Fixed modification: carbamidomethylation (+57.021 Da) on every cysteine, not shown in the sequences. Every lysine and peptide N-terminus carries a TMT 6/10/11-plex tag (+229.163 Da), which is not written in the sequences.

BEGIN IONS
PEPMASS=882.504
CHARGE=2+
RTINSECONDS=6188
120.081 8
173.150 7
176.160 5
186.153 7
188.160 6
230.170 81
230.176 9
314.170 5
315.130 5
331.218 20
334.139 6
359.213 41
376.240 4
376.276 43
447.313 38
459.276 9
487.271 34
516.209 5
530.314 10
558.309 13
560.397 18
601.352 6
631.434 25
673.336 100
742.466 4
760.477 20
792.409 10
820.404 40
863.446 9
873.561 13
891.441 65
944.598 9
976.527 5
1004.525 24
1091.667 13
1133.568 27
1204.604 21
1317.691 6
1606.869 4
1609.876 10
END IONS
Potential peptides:
* EQADFALEALAK - 50%
* EQADFAIEALAK - 50%
I/L variants: identical fragment masses.
Interpreted peaks (top candidate): imm(F) = 120.081 | intact tag = 230.170 | int(ALE) = 314.170 | int(QAD) = 315.130 | a1+ = 331.218 | int(ADF) = 334.139 | b1+ = 359.213 | y1+ = 376.276 | y2+ = 447.313 | a2+ = 459.276 | b2+ = 487.271 | a3+ = 530.314 | b3+ = 558.309 | y3+ = 560.397 | y4+ = 631.434 | b4+ = 673.336 | y5-H2O+ = 742.466 | y5+ = 760.477 | a5+ = 792.409 | b5+ = 820.404 | a6+ = 863.446 | y6+ = 873.561 | b6+ = 891.441 | y7+ = 944.598 | a7+ = 976.527 | b7+ = 1004.525 | y8+ = 1091.667 | b8+ = 1133.568 | b9+ = 1204.604 | b10+ = 1317.691

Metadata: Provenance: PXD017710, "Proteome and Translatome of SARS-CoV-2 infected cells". The sample originates from Homo sapiens. Experimental condition: run type: fraction series; material: cells; fraction: 3. The protein sample was treated with trypsin for digestion. The mass spectrometer used was Q Exactive HF, with HCD as the fragmentation method.